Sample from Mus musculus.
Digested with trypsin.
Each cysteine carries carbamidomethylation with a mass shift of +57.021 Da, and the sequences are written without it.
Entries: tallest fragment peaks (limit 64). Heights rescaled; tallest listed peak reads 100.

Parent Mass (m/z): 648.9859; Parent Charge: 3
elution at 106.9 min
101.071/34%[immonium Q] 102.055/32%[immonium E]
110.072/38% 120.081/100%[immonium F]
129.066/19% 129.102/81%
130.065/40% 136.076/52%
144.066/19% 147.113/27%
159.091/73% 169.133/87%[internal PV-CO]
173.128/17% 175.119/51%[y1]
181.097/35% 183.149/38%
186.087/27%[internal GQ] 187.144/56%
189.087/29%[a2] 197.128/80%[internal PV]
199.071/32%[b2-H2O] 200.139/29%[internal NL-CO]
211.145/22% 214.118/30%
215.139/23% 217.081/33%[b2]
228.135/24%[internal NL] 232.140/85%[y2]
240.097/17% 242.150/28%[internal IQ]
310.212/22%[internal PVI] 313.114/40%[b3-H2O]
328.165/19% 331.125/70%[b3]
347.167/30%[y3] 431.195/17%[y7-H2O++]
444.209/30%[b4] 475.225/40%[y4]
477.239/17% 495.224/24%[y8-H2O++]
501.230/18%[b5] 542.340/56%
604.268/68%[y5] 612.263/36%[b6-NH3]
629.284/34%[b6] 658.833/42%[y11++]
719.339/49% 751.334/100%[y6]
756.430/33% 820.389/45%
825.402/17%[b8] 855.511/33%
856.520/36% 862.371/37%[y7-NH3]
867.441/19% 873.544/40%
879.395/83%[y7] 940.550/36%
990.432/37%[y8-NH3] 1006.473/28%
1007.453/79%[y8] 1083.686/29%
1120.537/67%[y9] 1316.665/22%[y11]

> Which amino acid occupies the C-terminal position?
Arginine (R).

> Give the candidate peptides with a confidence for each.
DTNLGQPVIQQFEQDGR
Estimated confidence: 99%

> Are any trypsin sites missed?
No site was missed.

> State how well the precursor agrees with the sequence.
The m/z should be 648.9852 in theory, so the error is +1.1 ppm.